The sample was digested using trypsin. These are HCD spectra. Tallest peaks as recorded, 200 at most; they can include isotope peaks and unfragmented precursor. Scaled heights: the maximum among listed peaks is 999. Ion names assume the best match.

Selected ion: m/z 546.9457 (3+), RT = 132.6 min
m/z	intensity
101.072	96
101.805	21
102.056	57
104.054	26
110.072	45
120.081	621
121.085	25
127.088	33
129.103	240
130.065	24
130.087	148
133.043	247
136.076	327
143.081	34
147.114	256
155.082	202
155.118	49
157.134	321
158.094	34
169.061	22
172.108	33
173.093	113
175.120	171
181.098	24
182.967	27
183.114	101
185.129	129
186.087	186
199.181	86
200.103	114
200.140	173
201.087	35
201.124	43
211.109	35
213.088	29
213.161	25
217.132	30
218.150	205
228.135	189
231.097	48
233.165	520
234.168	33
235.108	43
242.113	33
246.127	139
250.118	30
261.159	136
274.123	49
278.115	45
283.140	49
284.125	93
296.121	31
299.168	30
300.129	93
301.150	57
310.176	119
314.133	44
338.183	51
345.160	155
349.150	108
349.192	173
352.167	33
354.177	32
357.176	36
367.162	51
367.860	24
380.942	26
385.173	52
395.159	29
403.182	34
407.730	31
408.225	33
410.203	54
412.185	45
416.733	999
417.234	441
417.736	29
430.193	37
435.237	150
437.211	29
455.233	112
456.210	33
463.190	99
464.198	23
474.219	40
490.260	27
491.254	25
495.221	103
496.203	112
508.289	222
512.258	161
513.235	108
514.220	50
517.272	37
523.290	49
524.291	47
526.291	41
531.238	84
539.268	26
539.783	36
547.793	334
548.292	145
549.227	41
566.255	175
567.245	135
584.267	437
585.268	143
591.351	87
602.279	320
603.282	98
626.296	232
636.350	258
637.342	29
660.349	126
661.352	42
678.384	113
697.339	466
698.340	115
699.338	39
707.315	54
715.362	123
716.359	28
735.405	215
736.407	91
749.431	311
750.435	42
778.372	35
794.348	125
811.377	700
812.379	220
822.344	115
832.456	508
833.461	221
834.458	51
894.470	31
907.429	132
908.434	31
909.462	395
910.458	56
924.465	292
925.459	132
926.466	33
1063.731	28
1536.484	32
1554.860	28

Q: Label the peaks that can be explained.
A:
147.114 → y1 +K
218.150 → y2 +A
349.192 → y3 +M
512.258 → y4 +Y
626.296 → y5 +N
697.339 → y6 +A
811.377 → y7 +N
924.465 → y8 +L
200.103 → b2 +QA
301.150 → b3 +T
430.193 → b4 +E
531.238 → b5 +T
602.279 → b6 +A
715.362 → b7 +I
129.103 → y1-18
130.087 → y1-17
200.140 → y2-18
201.124 → y2-17
495.221 → y4-17
794.348 → y7-17
907.429 → y8-17
283.140 → b3-18
284.125 → b3-17
412.185 → b4-18
513.235 → b5-18
514.220 → b5-17
584.267 → b6-18
101.072 → a1
172.108 → a2
300.129 → int NAN
349.150 → int ANY
403.182 → int ATET
102.056 → imm. E
104.054 → imm. M
136.076 → imm. Y
585.268 → b6-18 iso1
603.282 → b6 iso1
698.340 → y6 iso1
699.338 → y6 iso2
716.359 → b7 iso1
812.379 → y7 iso1
908.434 → y8-17 iso1

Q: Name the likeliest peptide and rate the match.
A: QATETAILNANYMAK
Probability correct: 99%
Runners-up: none

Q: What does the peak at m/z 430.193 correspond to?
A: m/z: 430.193 | Ion: b4 | Description: the first 4 residues (QATE), charge 1+

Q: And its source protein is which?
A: Glycine dehydrogenase (decarboxylating), mitochondrial (GLDC, P23378), residues 828 to 842.

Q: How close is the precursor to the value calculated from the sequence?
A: By calculation the m/z is 546.9434, which means an error of +4.2 ppm.

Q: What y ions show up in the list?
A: y1, y2, y3, y4, y5, y6, y7 and y8.